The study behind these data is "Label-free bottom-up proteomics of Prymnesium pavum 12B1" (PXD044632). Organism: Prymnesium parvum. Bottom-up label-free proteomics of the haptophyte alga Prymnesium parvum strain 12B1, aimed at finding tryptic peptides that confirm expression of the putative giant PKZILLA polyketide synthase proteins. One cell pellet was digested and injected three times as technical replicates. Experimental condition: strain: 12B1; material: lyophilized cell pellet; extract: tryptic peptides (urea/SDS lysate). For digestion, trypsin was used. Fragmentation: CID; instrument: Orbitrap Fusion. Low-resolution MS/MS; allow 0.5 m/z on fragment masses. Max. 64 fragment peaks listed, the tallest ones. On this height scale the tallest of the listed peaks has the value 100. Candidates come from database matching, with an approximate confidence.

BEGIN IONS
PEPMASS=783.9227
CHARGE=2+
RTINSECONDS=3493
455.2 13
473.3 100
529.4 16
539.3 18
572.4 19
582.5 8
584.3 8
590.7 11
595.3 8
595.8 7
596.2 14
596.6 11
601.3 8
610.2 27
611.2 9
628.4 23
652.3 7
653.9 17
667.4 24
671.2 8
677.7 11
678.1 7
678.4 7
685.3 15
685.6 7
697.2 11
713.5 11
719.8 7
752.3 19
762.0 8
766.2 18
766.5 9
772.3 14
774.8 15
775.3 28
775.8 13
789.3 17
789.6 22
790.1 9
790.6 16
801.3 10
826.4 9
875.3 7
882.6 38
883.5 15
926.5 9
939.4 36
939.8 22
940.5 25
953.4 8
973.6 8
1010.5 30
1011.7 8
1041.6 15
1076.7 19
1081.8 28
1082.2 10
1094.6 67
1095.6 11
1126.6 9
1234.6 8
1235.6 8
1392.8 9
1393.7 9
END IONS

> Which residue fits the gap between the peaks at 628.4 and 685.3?
The match is glycine (G): gap 56.9, residue mass 57.0.

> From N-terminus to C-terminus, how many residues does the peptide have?
Residues: 18.

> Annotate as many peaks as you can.
y5 = 473.3, a6 = 529.4, b6-H2O = 539.3, y6 = 572.4, b7-H2O = 610.2, b7-H2O iso1 = 611.2, b7 = 628.4, b8-H2O = 667.4, y7 = 671.2, b8 = 685.3, y17²⁺ = 719.8, prec-H2O²⁺ = 774.8, y10 = 882.6, y10 iso1 = 883.5, y11 = 939.4, y12 = 1010.5, y12 iso1 = 1011.7, b13-H2O = 1076.7, y13 = 1081.8, b13 = 1094.6, b13 iso1 = 1095.6, a15 = 1234.6

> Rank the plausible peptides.
EGTVVAAGPGGVVPATGK
Match confidence: confident, 99%

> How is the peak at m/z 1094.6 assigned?
What appears at m/z 1094.6 is b13, namely the first 13 residues (EGTVVAAGPGGVV), charge 1+.

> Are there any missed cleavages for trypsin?
None.

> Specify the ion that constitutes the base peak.
The identity of the m/z 473.3 peak is y5: the last 5 residues (PATGK), charge 1+.